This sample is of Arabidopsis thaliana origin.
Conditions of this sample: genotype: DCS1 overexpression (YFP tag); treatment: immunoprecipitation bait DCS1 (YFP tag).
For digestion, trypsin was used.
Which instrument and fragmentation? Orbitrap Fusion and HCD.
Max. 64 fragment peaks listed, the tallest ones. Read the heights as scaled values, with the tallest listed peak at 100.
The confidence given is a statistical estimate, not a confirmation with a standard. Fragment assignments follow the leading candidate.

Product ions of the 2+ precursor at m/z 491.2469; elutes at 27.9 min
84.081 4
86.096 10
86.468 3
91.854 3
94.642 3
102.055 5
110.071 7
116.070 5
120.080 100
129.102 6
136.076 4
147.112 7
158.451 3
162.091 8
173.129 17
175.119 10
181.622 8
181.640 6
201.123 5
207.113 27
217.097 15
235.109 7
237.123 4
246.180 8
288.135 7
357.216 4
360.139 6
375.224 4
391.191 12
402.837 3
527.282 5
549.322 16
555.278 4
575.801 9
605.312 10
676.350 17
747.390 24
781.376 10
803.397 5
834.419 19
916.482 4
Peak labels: 147.112 = y(1) +K | 246.180 = y(2) +V | 375.224 = y(3) +E | 605.312 = y(5) +TE | 676.350 = y(6) +A | 747.390 = y(7) +A | 834.419 = y(8) +S | 235.109 = b(2) +FS | 129.102 = y(1)-H2O | 357.216 = y(3)-H2O | 217.097 = b(2)-H2O | 288.135 = b(3)-H2O | 207.113 = a(2) | 360.139 = internal TEE | 84.081 = imm. K-NH3 | 102.055 = imm. E | 120.080 = imm. F
Leading candidate: FSAATEEVK
Confidence: 99%
Elemental formula: C43H68N10O16
Monoisotopic mass: 980.4815 Da
Precursor error: -2.3 ppm
Intensity explained: 62%
Cleavages seen: 7 of 8
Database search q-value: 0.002
Neutral mass: 980.479 Da